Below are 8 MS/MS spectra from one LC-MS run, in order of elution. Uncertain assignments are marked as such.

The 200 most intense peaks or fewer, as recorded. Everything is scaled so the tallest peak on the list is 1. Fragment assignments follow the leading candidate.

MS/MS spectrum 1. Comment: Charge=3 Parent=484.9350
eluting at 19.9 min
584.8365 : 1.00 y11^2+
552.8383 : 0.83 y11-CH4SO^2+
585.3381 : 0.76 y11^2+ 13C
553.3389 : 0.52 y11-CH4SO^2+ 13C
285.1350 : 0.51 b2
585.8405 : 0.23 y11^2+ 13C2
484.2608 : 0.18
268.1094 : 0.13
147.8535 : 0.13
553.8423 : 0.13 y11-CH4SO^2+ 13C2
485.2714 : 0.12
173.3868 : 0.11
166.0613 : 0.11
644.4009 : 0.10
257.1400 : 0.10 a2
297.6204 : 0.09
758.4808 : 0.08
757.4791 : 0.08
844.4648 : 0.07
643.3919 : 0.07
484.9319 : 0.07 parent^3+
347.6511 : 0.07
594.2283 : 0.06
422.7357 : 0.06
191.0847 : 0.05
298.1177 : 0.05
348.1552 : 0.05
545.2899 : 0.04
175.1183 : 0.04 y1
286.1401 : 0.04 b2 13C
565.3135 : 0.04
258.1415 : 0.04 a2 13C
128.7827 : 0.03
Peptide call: FHPAM[Oxidation]AAVAPIRR (0.60)

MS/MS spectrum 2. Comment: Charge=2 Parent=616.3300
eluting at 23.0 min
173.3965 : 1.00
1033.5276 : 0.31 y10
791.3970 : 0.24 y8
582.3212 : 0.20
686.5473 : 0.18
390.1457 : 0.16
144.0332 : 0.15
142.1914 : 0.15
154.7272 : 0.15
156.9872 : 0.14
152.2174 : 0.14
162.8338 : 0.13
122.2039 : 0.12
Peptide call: VVELGSQGSIDK (0.60)

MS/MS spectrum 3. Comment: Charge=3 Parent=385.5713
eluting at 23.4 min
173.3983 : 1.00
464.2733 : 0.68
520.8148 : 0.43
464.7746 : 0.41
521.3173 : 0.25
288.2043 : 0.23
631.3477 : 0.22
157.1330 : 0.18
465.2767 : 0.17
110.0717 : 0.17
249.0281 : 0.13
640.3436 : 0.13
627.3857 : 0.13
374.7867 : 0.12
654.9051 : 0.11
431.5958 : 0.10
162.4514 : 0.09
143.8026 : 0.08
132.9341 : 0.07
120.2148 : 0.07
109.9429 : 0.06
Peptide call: none found

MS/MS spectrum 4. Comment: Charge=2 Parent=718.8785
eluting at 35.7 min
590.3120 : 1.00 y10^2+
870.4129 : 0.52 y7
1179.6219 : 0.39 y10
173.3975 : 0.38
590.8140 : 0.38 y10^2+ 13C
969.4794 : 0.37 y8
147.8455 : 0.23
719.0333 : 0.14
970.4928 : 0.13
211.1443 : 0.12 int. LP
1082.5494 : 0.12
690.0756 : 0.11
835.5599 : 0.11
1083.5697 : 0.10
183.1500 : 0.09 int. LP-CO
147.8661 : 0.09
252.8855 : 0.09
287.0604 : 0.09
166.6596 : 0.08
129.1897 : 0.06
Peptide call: SGLPLVGQEFAYR (0.90)

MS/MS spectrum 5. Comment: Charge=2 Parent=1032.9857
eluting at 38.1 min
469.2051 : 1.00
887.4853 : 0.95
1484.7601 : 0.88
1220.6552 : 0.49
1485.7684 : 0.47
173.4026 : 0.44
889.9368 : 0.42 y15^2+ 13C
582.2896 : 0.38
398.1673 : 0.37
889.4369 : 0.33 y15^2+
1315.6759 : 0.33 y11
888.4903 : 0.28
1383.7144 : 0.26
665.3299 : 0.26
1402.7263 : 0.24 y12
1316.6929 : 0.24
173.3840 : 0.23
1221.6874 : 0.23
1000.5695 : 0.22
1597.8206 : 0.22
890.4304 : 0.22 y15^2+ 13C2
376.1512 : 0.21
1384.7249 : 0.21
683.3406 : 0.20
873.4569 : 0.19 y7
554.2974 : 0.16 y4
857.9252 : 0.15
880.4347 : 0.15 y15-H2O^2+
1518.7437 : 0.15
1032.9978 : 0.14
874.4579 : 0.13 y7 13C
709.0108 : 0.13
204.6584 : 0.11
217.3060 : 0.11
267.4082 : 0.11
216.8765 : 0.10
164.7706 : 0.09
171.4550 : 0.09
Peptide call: TGEPYDSPVM[Oxidation]VGYVYMIK (0.90)

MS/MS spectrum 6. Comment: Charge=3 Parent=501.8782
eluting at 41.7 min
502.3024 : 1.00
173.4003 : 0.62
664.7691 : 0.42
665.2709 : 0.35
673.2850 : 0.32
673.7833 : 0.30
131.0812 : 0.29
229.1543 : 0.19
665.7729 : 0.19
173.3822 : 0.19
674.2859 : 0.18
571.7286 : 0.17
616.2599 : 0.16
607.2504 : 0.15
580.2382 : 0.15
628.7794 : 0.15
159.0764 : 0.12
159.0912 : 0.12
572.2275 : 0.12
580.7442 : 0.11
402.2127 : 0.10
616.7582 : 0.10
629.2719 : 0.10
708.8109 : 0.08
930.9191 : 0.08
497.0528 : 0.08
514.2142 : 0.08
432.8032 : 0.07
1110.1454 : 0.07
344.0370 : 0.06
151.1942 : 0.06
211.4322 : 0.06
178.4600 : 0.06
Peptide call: unknown

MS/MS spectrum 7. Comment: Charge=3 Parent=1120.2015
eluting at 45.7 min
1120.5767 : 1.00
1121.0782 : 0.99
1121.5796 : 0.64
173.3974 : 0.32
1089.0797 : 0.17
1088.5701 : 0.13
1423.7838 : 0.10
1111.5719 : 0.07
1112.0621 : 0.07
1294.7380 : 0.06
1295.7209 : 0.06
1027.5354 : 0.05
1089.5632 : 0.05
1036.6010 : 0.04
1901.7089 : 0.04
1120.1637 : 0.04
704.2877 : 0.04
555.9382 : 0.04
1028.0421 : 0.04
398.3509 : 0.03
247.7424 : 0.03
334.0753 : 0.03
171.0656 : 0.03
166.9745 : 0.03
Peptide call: no confident match

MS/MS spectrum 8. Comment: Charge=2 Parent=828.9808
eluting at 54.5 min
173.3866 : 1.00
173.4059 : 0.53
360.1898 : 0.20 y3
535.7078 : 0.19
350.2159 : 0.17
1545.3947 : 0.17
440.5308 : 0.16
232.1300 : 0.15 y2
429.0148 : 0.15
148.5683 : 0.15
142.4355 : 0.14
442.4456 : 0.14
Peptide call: VISTVAATLQSLIQNV (0.60)

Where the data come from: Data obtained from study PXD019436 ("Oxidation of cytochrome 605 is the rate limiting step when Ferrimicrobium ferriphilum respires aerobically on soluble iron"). The specimen is from Ferrimicrobium acidiphilum DSM 19497. Experimental condition: run type: fraction series; strain: DSM 19497; material: cells; fraction: basic reverse phase fraction 11. Digestion protease: trypsin. The peptide ions were fragmented by HCD; the mass spectrometer was Orbitrap Fusion.